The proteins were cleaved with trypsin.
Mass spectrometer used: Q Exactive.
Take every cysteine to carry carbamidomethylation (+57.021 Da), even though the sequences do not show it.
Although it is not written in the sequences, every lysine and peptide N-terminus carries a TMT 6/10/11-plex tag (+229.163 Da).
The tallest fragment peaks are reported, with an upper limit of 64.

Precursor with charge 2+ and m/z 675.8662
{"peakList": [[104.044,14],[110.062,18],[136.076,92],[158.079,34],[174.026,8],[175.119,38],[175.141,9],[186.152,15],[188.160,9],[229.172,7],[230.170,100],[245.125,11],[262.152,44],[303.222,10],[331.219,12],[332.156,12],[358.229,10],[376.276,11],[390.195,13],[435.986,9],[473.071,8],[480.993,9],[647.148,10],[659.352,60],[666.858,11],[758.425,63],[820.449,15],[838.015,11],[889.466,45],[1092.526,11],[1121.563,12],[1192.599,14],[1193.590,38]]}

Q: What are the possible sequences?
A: TAEQVMISSR
Probability correct: 99%

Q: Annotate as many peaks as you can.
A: 230.17: whole tag | 758.43: b5 | 659.35: b4 | 889.47: b6 | 262.15: y2 | 175.12: y1 | 332.16: y3-NH3 | 331.22: b1 | 245.13: y2-NH3 | 666.86: precursor-H2O 2+ | 303.22: a1